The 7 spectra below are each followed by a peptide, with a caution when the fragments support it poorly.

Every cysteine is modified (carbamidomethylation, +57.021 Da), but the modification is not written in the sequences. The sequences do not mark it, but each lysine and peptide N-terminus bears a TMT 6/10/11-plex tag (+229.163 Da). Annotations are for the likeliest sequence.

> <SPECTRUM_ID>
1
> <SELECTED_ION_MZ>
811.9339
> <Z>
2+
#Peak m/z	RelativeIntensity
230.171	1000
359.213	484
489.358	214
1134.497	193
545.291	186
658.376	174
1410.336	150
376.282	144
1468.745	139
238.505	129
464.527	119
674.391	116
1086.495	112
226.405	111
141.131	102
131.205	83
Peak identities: whole tag (230.171) | b1 (359.213) | y2 (489.358) | b7 (1134.497) | b2 (545.291) | b3 (658.376)
Proposed peptides:
1. EWLNSCDLK | fairly high, 90%
Backbone bonds with an ion: 4 of 8 | Order taken from the database: N4-D7, L8-K9

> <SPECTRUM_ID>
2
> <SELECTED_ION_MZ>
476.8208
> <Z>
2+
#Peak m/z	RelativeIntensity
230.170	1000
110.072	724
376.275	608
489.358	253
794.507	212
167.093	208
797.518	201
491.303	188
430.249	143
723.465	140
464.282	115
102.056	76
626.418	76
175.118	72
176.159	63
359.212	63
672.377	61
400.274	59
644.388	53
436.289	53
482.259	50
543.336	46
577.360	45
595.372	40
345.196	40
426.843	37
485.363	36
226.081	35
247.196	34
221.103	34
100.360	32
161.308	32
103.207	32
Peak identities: no ion series assigned
Proposed peptides: unknown

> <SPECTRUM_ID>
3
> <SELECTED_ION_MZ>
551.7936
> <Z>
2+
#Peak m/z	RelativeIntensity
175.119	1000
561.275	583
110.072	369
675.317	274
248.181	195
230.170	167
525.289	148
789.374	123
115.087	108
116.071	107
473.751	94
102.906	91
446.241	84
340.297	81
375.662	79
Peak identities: y1 (175.119) | b3 (561.275) | b4 (675.317) | whole tag (230.170) | y4-NH3 (525.289) | b2 (446.241)
Proposed peptides:
1. ESDNPRR | low, 60%
2. other | low, 40%

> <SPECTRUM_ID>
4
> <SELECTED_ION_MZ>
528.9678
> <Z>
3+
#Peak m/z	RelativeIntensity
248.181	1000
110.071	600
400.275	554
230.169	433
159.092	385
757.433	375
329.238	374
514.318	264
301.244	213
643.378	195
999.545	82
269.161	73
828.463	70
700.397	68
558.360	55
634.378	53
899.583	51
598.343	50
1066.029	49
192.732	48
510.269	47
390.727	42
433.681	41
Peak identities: no ion series assigned
Proposed peptides: no peptide assigned

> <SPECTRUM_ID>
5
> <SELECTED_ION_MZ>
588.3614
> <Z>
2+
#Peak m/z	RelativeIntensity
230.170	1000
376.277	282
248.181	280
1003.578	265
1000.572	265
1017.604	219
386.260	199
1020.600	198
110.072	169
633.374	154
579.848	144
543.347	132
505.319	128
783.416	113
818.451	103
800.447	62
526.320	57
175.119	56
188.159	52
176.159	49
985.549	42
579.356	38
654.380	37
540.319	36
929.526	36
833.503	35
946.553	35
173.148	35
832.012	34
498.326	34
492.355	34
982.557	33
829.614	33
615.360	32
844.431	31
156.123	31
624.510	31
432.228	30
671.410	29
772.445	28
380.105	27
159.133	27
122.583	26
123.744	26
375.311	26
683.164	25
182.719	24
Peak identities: no ion series assigned
Proposed peptides: not identified

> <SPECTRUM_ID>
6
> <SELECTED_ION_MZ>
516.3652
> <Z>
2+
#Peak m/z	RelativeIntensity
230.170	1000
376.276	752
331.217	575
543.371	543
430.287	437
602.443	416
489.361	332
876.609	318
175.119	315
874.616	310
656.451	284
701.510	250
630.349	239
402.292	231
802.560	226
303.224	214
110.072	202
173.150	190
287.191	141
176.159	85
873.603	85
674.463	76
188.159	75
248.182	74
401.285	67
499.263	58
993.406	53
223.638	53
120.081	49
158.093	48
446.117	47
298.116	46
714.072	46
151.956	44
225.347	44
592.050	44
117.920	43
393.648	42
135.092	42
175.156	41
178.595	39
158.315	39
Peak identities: no ion series assigned
Proposed peptides: no reliable match

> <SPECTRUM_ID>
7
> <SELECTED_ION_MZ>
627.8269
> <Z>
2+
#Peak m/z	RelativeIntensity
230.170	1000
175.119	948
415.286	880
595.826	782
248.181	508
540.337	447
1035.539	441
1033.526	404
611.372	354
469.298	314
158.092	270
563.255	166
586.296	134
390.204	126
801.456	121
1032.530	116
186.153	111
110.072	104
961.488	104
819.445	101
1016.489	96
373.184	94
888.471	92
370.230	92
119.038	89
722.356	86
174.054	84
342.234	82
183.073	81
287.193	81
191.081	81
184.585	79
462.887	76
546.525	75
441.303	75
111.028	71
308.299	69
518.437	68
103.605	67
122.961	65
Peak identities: no ion series assigned
Proposed peptides: unknown

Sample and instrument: Material from Homo sapiens was analysed. Proteolysis: trypsin.